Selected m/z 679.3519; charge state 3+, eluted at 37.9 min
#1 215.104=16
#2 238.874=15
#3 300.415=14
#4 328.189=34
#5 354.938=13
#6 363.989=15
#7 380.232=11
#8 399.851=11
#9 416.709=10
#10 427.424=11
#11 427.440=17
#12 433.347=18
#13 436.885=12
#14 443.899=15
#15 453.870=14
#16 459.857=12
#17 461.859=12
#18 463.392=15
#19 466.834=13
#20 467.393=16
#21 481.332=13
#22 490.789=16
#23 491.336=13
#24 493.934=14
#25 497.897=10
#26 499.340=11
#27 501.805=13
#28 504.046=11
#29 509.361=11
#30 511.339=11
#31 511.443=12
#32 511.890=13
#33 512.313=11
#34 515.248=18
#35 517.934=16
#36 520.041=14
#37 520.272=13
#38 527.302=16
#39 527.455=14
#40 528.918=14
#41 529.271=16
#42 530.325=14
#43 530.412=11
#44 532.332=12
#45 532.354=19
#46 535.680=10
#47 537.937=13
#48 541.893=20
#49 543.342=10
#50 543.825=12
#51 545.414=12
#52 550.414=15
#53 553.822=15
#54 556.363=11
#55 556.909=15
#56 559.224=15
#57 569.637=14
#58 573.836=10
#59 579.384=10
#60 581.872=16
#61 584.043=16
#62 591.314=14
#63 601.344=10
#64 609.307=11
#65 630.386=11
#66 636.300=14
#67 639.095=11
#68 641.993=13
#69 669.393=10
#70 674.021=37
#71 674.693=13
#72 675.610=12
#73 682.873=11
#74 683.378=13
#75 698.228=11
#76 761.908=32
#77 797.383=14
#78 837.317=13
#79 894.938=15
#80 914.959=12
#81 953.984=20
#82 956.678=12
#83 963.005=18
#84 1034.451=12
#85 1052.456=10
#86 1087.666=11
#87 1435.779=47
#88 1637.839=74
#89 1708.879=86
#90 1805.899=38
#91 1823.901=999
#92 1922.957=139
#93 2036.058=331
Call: LVDADSAYDTVKQAELGLK 99%
Modified residues: none | Chemical formula: C89H146N22O32 | Monoisotopic mass: 2035.0474 Da | Error: -6.6 ppm | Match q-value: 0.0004 | Species: Caulobacter vibrioides | Residues the ladder does not order: T10-Q13, A14-K19
Fragment ions: int. VD at 215.104 | b3 at 328.189 | y10^2 at 543.825 | y11^2 at 601.344 | y6 at 630.386 | y12^2 at 682.873 | y12^2 iso1 at 683.378 | y14^2 at 761.908 | y13 at 1435.779 | y15 at 1637.839 | y16 at 1708.879 | y17-H2O at 1805.899 | y17 at 1823.901 | y18 at 1922.957 | precursor at 2036.058

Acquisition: Organism of origin: Caulobacter vibrioides NA1000. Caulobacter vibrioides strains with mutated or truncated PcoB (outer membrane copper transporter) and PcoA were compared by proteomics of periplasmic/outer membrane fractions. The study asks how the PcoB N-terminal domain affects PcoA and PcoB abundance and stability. The digestion used trypsin. The mass spectrometer used for acquisition was timsTOF Pro.